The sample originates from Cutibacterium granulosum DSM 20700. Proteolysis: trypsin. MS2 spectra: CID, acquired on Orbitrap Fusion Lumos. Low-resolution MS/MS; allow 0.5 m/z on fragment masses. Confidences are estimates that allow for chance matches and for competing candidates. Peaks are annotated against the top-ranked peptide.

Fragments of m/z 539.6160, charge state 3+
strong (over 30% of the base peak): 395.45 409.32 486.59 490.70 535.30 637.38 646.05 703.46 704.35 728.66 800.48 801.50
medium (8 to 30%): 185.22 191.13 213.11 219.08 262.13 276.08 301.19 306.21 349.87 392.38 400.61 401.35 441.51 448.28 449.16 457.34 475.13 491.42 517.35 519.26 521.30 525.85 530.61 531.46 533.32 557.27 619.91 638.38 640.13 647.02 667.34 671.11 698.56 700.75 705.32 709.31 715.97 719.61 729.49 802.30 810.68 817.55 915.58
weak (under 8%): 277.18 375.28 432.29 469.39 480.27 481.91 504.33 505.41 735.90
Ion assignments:
262.13: y2
375.28: y3
637.38: y5
800.48: y6
457.34: y7^2
715.97: y12^2
557.27: b6
817.55: b8
409.32: b8^2
490.70: b9^2
735.90: b13^2
521.30: y4-NH3
481.91: b9-H2O^2
638.38: y5 isotope
801.50: y6 isotope
Top candidate: ADGKGQFLYVYIDK - 99%
Chemical formula: C76H113N17O22
Error: +1.0 ppm
Observed mass: 1615.826 Da